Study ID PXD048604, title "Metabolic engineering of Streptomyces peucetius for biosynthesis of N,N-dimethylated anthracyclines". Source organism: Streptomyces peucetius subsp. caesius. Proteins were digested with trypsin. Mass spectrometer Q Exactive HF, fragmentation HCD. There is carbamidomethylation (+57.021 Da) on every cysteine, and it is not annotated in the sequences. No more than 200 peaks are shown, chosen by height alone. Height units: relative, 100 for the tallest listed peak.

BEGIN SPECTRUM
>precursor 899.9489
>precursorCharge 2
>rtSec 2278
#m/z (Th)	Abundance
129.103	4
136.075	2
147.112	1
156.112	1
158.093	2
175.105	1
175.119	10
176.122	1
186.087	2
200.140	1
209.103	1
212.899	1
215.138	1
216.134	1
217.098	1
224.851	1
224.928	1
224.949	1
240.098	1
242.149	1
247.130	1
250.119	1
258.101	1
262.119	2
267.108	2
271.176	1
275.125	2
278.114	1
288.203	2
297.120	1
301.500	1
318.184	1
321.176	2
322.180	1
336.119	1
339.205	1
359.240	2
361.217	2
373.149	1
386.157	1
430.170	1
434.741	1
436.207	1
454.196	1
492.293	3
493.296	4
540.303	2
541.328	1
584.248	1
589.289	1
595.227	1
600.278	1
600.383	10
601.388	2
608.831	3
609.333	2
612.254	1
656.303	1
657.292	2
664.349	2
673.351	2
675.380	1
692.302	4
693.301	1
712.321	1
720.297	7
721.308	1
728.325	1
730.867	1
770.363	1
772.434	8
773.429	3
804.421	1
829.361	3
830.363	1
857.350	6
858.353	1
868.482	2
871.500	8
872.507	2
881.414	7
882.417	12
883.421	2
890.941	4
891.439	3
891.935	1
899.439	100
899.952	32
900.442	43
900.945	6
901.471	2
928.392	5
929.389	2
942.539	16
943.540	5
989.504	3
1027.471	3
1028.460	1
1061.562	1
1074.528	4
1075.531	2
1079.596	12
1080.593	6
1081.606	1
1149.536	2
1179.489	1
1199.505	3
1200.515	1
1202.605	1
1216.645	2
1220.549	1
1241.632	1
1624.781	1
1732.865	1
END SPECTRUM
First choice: (-17.03)-QQVDEHHAVGDLQALR
Est. probability: 99%
Modifications: cyclisation to pyroglutamate on the N-terminus
Molecular formula: C76H119N25O26
Monoisotopic mass: 1797.8758 Da
Cleavages seen: 12 of 15
From protein: DUF349 domain-containing protein (OGH68_06205, A0ABY6I2P8)
Protein positions: 78-93
Protein's organism: Streptomyces peucetius
Observed mass: 1797.883 Da
Interpreted peaks:
mz,ion
158.093,y1-NH3
175.119,y1
176.122,y1 M+1
209.103,internal HA
240.098,b2
242.149,internal LQ
247.130,internal HH-CO
267.108,internal EH
271.176,y2-NH3
275.125,internal HH
288.203,y2
359.240,y3
454.196,b4
540.303,y10(2+)
600.383,y5
601.388,y5 M+1
608.831,y11(2+)
609.333,y11(2+) M+1
664.349,y12-H2O(2+)
673.351,y12(2+)
692.302,a6
693.301,a6 M+1
712.321,b13-NH3(2+)
720.297,b6
730.867,y13(2+)
772.434,y7
829.361,a7
830.363,a7 M+1
857.350,b7
858.353,b7 M+1
871.500,y8
872.507,y8 M+1
890.941,prec-H2O(2+)
891.439,prec-H2O(2+) M+1
891.935,prec-H2O(2+) M+2
899.952,prec(2+)
928.392,b8
929.389,b8 M+1
942.539,y9
943.540,y9 M+1
1027.471,b9
1079.596,y10
1080.593,y10 M+1
1081.606,y10 M+2
1199.505,b11
1200.515,b11 M+1
1216.645,y11
1624.781,b15
Probable second peptide in the scan: NANWHPENTDLSTACGQENSISVR/3 at m/z 900.74, with b2 186.087, y3 361.217, y6 675.380, y7 804.421, y9 989.504, y10 1149.536, b10 1179.489